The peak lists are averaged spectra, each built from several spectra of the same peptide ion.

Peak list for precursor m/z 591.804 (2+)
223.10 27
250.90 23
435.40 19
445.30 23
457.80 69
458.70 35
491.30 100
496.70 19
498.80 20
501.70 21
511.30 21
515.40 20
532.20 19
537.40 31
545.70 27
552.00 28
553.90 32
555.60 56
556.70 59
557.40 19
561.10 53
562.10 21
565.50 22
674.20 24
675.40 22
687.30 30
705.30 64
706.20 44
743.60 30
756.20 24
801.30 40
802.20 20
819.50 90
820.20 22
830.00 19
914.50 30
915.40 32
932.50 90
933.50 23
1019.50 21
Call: YSLNTLSQEK, probability 99%
Theoretical neutral mass: 1181.5928 Da; Matched intensity: 35%; Cleavages seen: 5 of 9; Protein match: Uncharacterized protein C3H1.02c (SPAC3H1.02c, Q10068); Protein's organism: Schizosaccharomyces pombe; Order taken from the database: T5-L6, S7-K10
Peaks accounted for:
y4	491.30
y6	705.30
y7	819.50
y8	932.50
y9	1019.50
b2	250.90
y6-H2O	687.30
b6-H2O	674.20
a2	223.10
y8 M+1	933.50

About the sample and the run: Sample organism: Schizosaccharomyces pombe. The technique used to fragment the peptides was CID. Fragment m/z values are accurate only to about 0.5.